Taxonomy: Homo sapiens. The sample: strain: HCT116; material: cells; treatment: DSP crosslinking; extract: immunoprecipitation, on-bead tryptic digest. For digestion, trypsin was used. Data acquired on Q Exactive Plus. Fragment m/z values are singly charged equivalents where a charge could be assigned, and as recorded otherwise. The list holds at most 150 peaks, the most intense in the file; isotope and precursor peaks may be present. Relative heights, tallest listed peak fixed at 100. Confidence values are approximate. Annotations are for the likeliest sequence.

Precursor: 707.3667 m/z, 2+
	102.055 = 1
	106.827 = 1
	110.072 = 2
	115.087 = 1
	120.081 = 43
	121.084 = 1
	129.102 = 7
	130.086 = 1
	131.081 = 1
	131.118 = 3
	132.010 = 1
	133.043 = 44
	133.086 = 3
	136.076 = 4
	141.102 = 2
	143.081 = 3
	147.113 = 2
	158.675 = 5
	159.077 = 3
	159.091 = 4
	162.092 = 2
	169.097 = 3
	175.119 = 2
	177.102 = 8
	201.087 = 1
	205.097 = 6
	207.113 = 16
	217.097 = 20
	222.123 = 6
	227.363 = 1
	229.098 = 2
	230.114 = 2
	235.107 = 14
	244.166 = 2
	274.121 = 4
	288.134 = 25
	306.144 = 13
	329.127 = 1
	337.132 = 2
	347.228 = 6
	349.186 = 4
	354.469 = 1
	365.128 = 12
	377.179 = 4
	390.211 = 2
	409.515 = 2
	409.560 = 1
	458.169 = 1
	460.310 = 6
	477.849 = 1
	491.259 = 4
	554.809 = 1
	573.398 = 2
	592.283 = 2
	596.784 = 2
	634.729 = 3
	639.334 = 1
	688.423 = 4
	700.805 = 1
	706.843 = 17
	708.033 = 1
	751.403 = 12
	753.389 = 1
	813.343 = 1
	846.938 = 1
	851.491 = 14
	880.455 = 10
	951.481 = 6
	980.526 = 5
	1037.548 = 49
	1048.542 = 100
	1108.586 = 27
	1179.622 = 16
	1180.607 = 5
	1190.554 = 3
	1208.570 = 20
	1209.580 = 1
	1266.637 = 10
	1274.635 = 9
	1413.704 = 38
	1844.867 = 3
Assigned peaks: 147.113 (y1 +K) | 347.228 (y3 +SI) | 460.310 (y4 +L) | 573.398 (y5 +I) | 688.423 (y6 +D) | 851.491 (y7 +Y) | 980.526 (y8 +E) | 1037.548 (y9 +G) | 1108.586 (y10 +A) | 1179.622 (y11 +A) | 235.107 (b2 +FS) | 306.144 (b3 +A) | 377.179 (b4 +A) | 129.102 (y1-H2O) | 130.086 (y1-NH3) | 217.097 (b2-H2O) | 288.134 (b3-H2O) | 207.113 (a2) | 349.186 (a4) | 115.087 (internal AA-CO) | 131.081 (internal SA-CO) | 143.081 (internal AA) | 159.077 (internal SA) | 230.114 (internal SAA) | 102.055 (imm(E)) | 120.081 (imm(F)) | 136.076 (imm(Y)) | 121.084 (imm(F) isotope)
Candidate: FSAAGEYDILSIK (confidence 0.99)
Modified residues: none; Chemical formula: C65H100N14O21; Calculated monoisotopic mass: 1412.7187 Da; Error: +0.1 ppm; Bond coverage: 10 of 12; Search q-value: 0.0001; Protein match: Protocadherin Fat 1 (FAT1, Q14517); Protein positions: 1314-1326; Taxon: Homo sapiens; Order not fixed by the main ion series: F1-S2, S11-I12